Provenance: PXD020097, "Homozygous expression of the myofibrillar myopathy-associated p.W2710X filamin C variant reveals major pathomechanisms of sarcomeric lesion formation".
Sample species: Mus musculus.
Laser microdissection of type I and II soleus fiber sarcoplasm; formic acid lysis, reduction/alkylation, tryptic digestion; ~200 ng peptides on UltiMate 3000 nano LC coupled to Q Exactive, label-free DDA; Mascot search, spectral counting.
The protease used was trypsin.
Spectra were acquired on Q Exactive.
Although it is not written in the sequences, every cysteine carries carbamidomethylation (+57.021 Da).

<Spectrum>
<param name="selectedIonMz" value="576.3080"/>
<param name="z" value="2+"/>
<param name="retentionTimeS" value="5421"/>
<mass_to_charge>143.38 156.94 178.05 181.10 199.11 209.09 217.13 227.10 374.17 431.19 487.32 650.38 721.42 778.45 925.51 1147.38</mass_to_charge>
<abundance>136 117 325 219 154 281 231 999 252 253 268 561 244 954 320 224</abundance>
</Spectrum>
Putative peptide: (+27.99)-TPFGAYGGLLK
How sure: 0.90
Modified residues: formylation on the N-terminus
Matched intensity: 77%
Bonds covered: 5 of 10
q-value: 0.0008
Protein: 3-ketoacyl-CoA thiolase, mitochondrial (Acaa2, Q8BWT1)
Protein positions: 15-25
Protein's organism: Mus musculus
Precursor neutral mass: 1150.601 Da
Stretches of unproven order: T1-P2, G7-K11
Peak identities:
* 487.32 = y5
* 650.38 = y6
* 721.42 = y7
* 778.45 = y8
* 925.51 = y9
* 227.10 = b2
* 374.17 = b3
* 431.19 = b4
* 209.09 = b2-H2O
* 199.11 = a2